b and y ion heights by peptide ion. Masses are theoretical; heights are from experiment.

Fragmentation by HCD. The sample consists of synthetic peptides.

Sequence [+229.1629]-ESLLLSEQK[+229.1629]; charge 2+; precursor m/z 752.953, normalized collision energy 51
359.2128/73% (b1)
376.2757/12% (y1)
446.2448/100% (b2)
504.3343/5% (y2)
559.3289/43% (b3)
633.3769/1% (y3)
672.4130/15% (b4)
720.4089/2% (y4)
785.4970/3% (b5)

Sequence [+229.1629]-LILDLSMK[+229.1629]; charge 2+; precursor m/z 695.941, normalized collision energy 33
343.2543/89% (b1)
376.2757/33% (y1)
456.3383/68% (b2)
507.3162/20% (y2)
569.4224/30% (b3)
594.3483/34% (y3)
684.4493/100% (b4)
707.4323/85% (y4)
797.5334/18% (b5)
822.4592/33% (y5)
884.5654/14% (b6)
935.5433/41% (y6)
1015.6059/5% (b7)
1048.6274/36% (y7)

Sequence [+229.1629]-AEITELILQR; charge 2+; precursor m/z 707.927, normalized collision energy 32
175.1190/100% (y1)
301.2073/33% (b1)
430.2499/67% (b2)
543.3340/33% (b3)
642.4297/67% (y5)
773.4243/100% (b5)
872.5200/33% (y7)
886.5083/100% (b6)
985.6041/33% (y8)
999.5924/100% (b7)
1112.6764/33% (b8)
1114.6466/33% (y9)

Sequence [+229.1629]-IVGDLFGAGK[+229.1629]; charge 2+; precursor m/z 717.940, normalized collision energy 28
343.2543/95% (b1)
376.2757/12% (y1)
433.2972/31% (y2)
442.3227/53% (b2)
499.3441/11% (b3)
504.3343/10% (y3)
546.8162/4% (y9²⁺)
561.3558/43% (y4)
614.3711/100% (b4)
708.4242/24% (y5)
727.4551/19% (b5)
821.5082/45% (y6)
874.5236/13% (b6)
931.5450/3% (b7)
936.5352/4% (y7)
993.5566/16% (y8)
1002.5822/7% (b8)
1059.6036/2% (b9)
1092.6251/18% (y9)

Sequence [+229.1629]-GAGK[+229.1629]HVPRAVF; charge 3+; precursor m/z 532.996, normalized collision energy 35
120.0811/16% (imm(F))
166.0863/21% (y1)
358.2288/5% (b2)
386.7577/17% (b4²⁺)
455.2872/65% (b5²⁺)
504.8214/100% (b6²⁺)
589.3456/34% (y5)
620.3798/6% (y9²⁺)
655.8984/11% (y10²⁺)
688.4141/7% (y6)
825.4730/8% (y7)

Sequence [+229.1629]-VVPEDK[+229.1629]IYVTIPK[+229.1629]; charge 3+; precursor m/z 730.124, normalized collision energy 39
329.2386/65% (b1)
376.2757/17% (y1)
428.3070/42% (b2)
473.3285/100% (y2)
563.8472/12% (b6²⁺)
586.4125/7% (y3)
620.3893/11% (b7²⁺)
654.4024/3% (b4)
687.4603/10% (y4)
701.9210/12% (b8²⁺)
710.4706/7% (y8²⁺)
751.4551/9% (b9²⁺)
767.9841/2% (y9²⁺)
769.4293/19% (b5)
786.5287/5% (y5)
801.9790/6% (b10²⁺)
881.0317/7% (y11²⁺)
930.5660/3% (y12²⁺)
949.5920/6% (y6)
1126.6873/1% (b6)
1239.7712/2% (b7)
1402.8346/3% (b8)
1602.9507/2% (b10)

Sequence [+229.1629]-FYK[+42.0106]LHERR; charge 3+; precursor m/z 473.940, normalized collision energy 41
166.1137/29% (y2²⁺)
175.1190/100% (y1)
299.1644/6% (y4²⁺)
331.2201/13% (y2)
355.7065/3% (y5²⁺)
377.2386/42% (b1)
440.7592/3% (y6²⁺)
460.2627/5% (y3)
480.7789/6% (b5²⁺)
522.2909/7% (y7²⁺)
540.3019/34% (b2)
597.3216/6% (y4)
623.3507/4% (b7²⁺)
710.4075/52% (y5)
823.4915/18% (b4)
1089.5930/3% (b6)

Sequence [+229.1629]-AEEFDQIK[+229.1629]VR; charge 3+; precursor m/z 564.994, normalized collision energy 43
175.1190/100% (y1)
274.1874/16% (y2)
301.2073/41% (b1)
316.2263/5% (y3²⁺)
372.7683/5% (y4²⁺)
430.2499/56% (b2)
436.7976/52% (y5²⁺)
494.3111/2% (y6²⁺)
559.2925/69% (b3)
567.8453/5% (y7²⁺)
631.4453/6% (y3)
632.3666/2% (y8²⁺)
696.8879/6% (y9²⁺)
706.3609/13% (b4)
710.3978/3% (b8²⁺)
744.5293/3% (y4)
759.9321/5% (b9²⁺)
821.3879/42% (b5)
872.5879/5% (y5)
949.4465/12% (b6)
987.6149/3% (y6)
1062.5305/3% (b7)
1134.6832/2% (y7)

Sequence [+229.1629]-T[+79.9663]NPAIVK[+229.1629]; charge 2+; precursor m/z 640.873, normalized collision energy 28
376.2757/53% (y1)
411.1842/84% (b1)
475.3441/35% (y2)
525.2272/56% (b2)
588.4282/12% (y3)
659.4653/5% (y4)
756.5181/100% (y5)
806.4011/17% (b5)
870.5610/89% (y6)
905.4695/20% (b6)

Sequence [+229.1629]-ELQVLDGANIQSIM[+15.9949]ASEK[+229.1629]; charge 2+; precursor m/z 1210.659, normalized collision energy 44
359.2128/84% (b1)
376.2757/33% (y1)
472.2969/55% (b2)
505.3183/13% (y2)
592.3503/15% (y3)
600.3555/100% (b3)
663.3875/13% (y4)
699.4238/35% (b4)
812.5079/12% (b5)
927.5349/27% (b6)
984.5563/13% (b7)
1055.5934/9% (b8)
1169.6364/11% (b9)
1282.7205/3% (b10)
1410.7791/1% (b11)